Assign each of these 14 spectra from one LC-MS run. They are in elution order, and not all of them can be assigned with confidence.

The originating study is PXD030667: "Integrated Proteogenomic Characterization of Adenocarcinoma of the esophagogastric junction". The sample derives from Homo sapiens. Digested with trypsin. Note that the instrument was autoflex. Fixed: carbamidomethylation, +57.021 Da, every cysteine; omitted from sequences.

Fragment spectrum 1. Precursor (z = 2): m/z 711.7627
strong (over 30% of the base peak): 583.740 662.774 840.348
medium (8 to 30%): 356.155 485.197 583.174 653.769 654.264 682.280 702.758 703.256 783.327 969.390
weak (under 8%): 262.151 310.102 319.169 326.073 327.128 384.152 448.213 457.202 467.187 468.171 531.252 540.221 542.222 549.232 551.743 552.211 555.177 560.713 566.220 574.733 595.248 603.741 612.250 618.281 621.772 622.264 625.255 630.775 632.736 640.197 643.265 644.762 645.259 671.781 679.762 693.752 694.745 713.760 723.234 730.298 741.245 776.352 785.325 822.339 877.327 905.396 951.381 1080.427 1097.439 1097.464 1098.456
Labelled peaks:
662.774: parent-98^2
840.348: y8
583.740: y11-98^2
682.280: y6
969.390: y9
485.197: y9^2
703.256: parent-17^2
583.174: b5
702.758: parent-18^2
783.327: y7
356.155: b4-98
595.248: y5
612.250: y12-98^2
776.352: y8-64
448.213: y4
679.762: parent-64^2
643.265: b7-98
905.396: y9-64
319.169: y3
632.736: y11^2
542.222: b6-98
618.281: y6-64
741.245: b7
1080.427: y10-17
822.339: y8-18
326.073: b3
877.327: b9-98
951.381: y9-18
640.197: b6
723.234: b7-18
549.232: y10^2
262.151: y2
531.252: y5-64
540.221: y10-18^2
1097.464: y10
730.298: b8-98
555.177: a5
Likeliest peptide: TGS(+79.97)QEGTSM(+15.99)EGSR (95%)

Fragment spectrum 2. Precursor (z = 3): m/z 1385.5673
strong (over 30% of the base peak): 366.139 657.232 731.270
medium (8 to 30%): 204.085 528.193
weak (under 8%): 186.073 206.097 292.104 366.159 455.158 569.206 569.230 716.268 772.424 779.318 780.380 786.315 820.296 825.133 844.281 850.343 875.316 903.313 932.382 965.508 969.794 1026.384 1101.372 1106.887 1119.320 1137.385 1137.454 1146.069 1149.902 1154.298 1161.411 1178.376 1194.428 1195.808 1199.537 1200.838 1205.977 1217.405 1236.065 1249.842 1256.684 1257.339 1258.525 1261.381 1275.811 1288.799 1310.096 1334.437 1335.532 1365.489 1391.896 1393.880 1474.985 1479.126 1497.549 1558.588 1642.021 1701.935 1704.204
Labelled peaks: nothing assigned
Likeliest peptide: no peptide assigned

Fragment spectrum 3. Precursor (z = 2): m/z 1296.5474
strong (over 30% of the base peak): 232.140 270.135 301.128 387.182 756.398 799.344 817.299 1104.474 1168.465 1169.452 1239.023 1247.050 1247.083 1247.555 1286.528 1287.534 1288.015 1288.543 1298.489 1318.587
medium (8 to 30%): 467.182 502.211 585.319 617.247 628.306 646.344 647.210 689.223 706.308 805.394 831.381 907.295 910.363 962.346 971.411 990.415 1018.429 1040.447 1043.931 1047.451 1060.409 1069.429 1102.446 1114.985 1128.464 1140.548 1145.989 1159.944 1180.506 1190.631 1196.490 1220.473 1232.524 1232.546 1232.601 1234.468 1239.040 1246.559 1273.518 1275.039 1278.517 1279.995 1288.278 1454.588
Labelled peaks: nothing assigned
Likeliest peptide: not identified

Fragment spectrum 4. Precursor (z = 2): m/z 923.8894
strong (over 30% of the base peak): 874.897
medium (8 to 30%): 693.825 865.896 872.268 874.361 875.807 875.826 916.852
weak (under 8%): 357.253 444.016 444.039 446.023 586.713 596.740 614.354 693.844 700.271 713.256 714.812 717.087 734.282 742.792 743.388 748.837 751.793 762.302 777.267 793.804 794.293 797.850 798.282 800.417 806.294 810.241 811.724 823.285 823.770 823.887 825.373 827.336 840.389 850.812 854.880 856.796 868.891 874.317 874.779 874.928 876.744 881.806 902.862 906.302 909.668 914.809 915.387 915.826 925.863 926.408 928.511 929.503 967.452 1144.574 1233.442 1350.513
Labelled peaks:
874.897: parent-98^2
800.417: y8
928.511: y9
614.354: y6
797.850: y15-18^2
743.388: y7
1233.442: b11
1144.574: y11
357.253: y3
915.387: parent-17^2
794.293: b15^2
596.740: b12-98^2
Likeliest peptide: AYEGS(+79.97)DSEKGEGAEPLK (40%) or AY(+79.97)EGSDSEKGEGAEPLK (20%) or AYEGSDS(+79.97)EKGEGAEPLK (15%)
The site of the modification is ambiguous.

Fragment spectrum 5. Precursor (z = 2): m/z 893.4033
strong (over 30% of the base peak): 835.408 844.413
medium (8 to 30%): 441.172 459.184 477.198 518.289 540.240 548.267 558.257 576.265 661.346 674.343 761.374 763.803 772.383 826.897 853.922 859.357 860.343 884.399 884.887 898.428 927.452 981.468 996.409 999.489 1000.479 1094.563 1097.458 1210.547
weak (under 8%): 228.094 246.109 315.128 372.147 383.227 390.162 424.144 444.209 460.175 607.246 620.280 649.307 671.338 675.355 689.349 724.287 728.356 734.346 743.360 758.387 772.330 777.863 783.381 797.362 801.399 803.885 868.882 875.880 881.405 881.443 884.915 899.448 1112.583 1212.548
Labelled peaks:
844.413: parent-98^2
996.409: y9
518.289: y5
898.428: y9-98
1097.458: y10
884.399: parent-18^2
999.489: y10-98
558.257: b7-18
674.343: y7-98
859.357: y8
1210.547: y11
459.184: b6-18
576.265: b7
761.374: y8-98
884.887: parent-17^2
772.383: b9-18
540.240: y10-18^2
548.267: a7
477.198: b6
927.452: b10
763.803: b16^2
246.109: int SAS
671.338: b8-18
1112.583: y11-98
390.162: b5
797.362: y16-18^2
689.349: b8
372.147: b5-18
777.863: y15^2
734.346: y14^2
772.330: y7
Likeliest peptide: SSGSASVLTHSSS(+79.97)GNSLK (60%) or SSGSASVLTHSSSGNS(+79.97)LK (20%) or SSGSASVLTHSS(+79.97)SGNSLK (15%)
The site of the modification is ambiguous.

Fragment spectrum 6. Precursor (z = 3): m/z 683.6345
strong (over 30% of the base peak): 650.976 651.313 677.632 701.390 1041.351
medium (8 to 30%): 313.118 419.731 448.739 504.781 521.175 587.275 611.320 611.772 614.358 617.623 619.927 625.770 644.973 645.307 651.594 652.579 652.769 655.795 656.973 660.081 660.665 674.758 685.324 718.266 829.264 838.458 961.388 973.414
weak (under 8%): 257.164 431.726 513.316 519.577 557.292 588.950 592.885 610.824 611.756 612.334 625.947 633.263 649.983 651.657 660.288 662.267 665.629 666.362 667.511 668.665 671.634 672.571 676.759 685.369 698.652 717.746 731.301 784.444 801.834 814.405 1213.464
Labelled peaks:
651.313: parent-98^3 isotope
677.632: parent-18^3
650.976: parent-98^3
701.390: y6
1041.351: b9
504.781: y9^2
685.324: y12-18^2
419.731: y7^2
587.275: y15^3
838.458: y7
614.358: y5
625.770: b12-98^2
674.758: b12^2
829.264: b7
521.175: b9^2
718.266: b13^2
257.164: y4^2
513.316: y4
662.267: b6
731.301: b7-98
610.824: y11^2
Likeliest peptide: SSDSERS(+79.97)PDLGHSTQIPR (65%) or SS(+79.97)DSERSPDLGHSTQIPR (10%) or SSDS(+79.97)ERSPDLGHSTQIPR (5%) or S(+79.97)SDSERSPDLGHSTQIPR (5%)
The site of the modification is ambiguous.

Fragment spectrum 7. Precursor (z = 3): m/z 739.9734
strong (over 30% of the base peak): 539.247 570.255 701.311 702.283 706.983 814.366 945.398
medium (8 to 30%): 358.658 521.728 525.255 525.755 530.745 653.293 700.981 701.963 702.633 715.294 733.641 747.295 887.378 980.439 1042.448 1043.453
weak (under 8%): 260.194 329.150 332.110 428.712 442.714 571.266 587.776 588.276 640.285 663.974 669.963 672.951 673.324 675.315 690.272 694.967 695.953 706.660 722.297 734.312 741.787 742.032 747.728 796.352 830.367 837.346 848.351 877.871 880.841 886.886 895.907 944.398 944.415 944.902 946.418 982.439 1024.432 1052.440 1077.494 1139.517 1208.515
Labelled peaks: nothing assigned
Likeliest peptide: no reliable match

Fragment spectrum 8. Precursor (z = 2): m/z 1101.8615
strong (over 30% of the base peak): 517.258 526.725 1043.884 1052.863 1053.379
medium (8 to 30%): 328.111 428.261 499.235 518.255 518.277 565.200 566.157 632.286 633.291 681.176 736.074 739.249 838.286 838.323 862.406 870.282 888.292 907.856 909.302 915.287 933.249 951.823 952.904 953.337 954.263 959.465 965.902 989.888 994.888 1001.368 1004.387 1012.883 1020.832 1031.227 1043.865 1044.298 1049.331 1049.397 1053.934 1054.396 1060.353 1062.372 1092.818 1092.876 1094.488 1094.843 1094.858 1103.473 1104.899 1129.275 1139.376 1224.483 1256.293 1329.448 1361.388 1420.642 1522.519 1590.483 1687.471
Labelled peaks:
517.258: y5
1052.863: parent-98^2
632.286: y6
681.176: b6
1224.483: y11-17
566.157: b5
1031.227: b10-98
959.465: y9
1522.519: y14
Likeliest peptide: S(+79.97)SHSSDS(+79.97)GGS(+79.97)DVDLDPTDGK (30%) or SS(+79.97)HSSDS(+79.97)GGS(+79.97)DVDLDPTDGK (10%) or SSHS(+79.97)SDS(+79.97)GGS(+79.97)DVDLDPTDGK (5%) or SSHSS(+79.97)DS(+79.97)GGS(+79.97)DVDLDPTDGK (5%)
The site of the modification is ambiguous.

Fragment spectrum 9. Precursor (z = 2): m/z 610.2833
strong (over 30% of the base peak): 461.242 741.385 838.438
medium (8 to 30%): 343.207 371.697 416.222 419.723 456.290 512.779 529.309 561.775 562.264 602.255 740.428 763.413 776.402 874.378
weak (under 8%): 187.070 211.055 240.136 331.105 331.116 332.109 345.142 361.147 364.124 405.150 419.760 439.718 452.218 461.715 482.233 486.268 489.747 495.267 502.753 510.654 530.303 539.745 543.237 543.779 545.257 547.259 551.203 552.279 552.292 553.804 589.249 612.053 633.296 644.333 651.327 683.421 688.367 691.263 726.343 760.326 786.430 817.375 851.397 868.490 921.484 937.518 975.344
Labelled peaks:
461.242: y9-98^2
741.385: y7
838.438: y8
416.222: y4
419.723: y8^2
529.309: y5
644.333: y6
364.124: b3-18
691.263: b6
Likeliest peptide: VTT(+79.97)PPDIPGSR (95%)

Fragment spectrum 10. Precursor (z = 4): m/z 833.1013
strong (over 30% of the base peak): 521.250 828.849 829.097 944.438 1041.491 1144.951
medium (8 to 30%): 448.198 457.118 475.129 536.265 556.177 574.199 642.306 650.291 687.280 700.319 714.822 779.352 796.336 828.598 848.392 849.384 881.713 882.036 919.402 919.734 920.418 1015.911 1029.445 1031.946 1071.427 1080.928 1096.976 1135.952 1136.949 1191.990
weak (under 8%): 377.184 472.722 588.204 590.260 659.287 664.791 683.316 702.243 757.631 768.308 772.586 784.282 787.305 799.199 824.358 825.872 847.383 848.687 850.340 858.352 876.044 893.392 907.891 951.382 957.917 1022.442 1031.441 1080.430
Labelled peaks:
521.250: y8^2
828.849: parent-17^4
944.438: y7
1144.951: b19^2
829.097: parent-17^4 isotope
1041.491: y8
687.280: b6
574.199: b5
475.129: b4
457.118: b4-18
828.598: parent-18^4
1015.911: b17^2
919.734: y22^3 isotope
1071.427: b18-18^2
700.319: y5
1135.952: b19-18^2
1080.928: b18^2 isotope
881.713: y21^3
650.291: y10^2
448.198: int FYH
1031.946: b18-98^2 isotope
919.402: y22^3
472.722: y7^2
847.383: y6
848.687: y20^3
659.287: a6
951.382: b16^2
1080.430: b18^2
1031.441: b18-98^2
Likeliest peptide: EDDDVIVNKPHVS(+79.97)DEEEEEPPFYHHPF (90%)

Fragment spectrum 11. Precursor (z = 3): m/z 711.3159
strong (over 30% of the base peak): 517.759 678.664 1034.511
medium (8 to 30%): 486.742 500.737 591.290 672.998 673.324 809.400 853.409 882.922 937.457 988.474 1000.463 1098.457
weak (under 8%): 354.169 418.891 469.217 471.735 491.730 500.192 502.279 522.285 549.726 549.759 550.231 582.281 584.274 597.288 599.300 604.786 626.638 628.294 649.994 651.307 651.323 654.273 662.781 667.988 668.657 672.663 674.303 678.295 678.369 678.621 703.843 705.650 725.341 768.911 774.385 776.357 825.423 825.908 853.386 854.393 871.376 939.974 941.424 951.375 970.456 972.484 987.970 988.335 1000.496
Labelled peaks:
678.664: parent-98^3
517.759: y10^2
1034.511: y10
937.457: y9
1000.463: b9-98
591.290: y11^2
1098.457: b9
809.400: y7
500.737: b9-98^2
882.922: y16^2
853.409: b8-98
522.285: y4
500.192: b5-98
550.231: b9^2 isotope
705.650: parent-17^3
703.843: y13^2
549.726: b9^2
651.323: y5
628.294: b6-98
725.341: b7-98
951.375: b8
582.281: y11-18^2
Likeliest peptide: S(+79.97)SLDDKPQFPGASAEFIDK (55%) or SS(+79.97)LDDKPQFPGASAEFIDK (45%)
The site of the modification is ambiguous.

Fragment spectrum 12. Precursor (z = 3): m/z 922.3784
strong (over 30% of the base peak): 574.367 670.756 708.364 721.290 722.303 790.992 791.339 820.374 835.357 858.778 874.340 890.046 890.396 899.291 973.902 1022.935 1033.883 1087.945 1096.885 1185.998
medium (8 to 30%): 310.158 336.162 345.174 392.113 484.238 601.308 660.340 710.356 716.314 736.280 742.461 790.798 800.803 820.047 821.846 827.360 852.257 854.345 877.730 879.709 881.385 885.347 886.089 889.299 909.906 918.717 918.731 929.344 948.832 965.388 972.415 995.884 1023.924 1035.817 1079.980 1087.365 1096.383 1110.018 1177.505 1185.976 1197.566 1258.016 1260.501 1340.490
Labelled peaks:
820.374: y7
721.290: y6
574.367: b5
1022.935: b17^2
1096.885: y18^2 isotope
835.357: b14^2
670.756: y11^2
1258.016: y21^2
1087.365: y18-18^2
742.461: b7
790.798: y13-18^2
392.113: int DEM(+15.99)
1340.490: y11
1096.383: y18^2
Likeliest peptide: HLPLLPAES(+79.97)EEEDEM(+15.99)EVEDQDSK (40%)

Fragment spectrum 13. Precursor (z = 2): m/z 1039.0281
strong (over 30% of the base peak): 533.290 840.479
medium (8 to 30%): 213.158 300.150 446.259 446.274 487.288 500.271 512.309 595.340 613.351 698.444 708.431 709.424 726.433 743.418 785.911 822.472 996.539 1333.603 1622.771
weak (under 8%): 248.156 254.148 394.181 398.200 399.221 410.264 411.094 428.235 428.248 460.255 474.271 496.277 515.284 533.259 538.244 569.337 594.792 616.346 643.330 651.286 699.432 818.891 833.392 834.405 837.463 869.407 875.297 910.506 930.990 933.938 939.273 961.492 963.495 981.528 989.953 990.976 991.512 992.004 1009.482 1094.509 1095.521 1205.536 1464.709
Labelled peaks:
840.479: y8
533.290: y5
446.259: y4
595.340: b6-18
726.433: b7
708.431: b7-18
613.351: b6
996.539: y10-98
512.309: b5
743.418: y7
1622.771: y15
213.158: b2
698.444: a7
1333.603: y12-18
822.472: y8-18
837.463: b8-18
248.156: y2
428.248: y4-18
1095.521: y10 isotope
1464.709: y13
515.284: y5-18
1094.509: y10
496.277: int PLSPT
399.221: int VLEG
1205.536: y11-17
Likeliest peptide: LVLEGTIEQSS(+79.97)PPLSPTTK (85%) or LVLEGTIEQS(+79.97)SPPLSPTTK (15%)
The site of the modification is ambiguous.

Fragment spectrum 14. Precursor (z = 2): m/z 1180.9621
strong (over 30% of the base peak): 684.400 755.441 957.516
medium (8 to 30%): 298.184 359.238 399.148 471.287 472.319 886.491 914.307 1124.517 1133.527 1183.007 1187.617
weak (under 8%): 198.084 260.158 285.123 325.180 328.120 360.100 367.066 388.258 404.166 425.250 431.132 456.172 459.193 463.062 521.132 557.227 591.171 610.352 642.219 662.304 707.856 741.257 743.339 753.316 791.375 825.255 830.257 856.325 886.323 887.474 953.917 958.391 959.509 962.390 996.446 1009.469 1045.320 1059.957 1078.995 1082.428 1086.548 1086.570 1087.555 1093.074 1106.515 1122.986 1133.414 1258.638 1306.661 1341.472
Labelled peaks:
684.400: y6
957.516: y9
755.441: y7
472.319: y4
1187.617: y11
886.491: y8
359.238: y3
591.171: b5
1258.638: y12
360.100: b3
1086.570: y10
431.132: b4
Likeliest peptide: DEDACS(+79.97)DTEATEAMAPDILAR (50%) or DEDACSDT(+79.97)EATEAMAPDILAR (45%)
The site of the modification is ambiguous.